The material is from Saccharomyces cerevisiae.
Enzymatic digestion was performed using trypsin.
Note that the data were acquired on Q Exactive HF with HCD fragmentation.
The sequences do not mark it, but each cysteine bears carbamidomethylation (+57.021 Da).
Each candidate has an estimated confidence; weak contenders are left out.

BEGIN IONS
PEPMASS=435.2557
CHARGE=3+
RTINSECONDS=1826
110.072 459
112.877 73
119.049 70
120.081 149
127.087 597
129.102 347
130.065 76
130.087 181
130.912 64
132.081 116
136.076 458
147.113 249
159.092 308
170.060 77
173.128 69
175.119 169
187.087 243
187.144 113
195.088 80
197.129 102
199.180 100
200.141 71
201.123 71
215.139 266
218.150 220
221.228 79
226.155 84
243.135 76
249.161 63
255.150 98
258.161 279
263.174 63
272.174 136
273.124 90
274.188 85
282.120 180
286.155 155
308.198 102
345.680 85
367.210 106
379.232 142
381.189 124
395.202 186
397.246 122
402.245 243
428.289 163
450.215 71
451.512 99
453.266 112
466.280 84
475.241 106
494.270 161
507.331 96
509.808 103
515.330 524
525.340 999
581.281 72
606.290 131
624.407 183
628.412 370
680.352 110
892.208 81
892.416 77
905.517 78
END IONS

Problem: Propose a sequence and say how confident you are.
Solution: VWLSGHVPPIAK, 0.99

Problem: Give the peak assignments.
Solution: 525.340 -> y5; 110.072 -> imm H; 129.102 -> y1-H2O; 159.092 -> imm W; 258.161 -> a2; 147.113 -> y1; 218.150 -> y2; 395.202 -> internal LSGH; 624.407 -> y6; 130.087 -> y1-NH3; 282.120 -> internal SGH; 428.289 -> y4; 286.155 -> b2; 379.232 -> internal PPIA; 381.189 -> internal SGHV; 453.266 -> y9(2+); 680.352 -> b6; 509.808 -> y10(2+); 308.198 -> internal PPI; 905.517 -> y9; 200.141 -> y2-H2O; 201.123 -> y2-NH3; 263.174 -> y5(2+)

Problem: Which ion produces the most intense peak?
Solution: It is y5 at m/z 525.340: the last 5 residues (PPIAK), charge 1+.

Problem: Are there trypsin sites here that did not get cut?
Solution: The peptide contains none.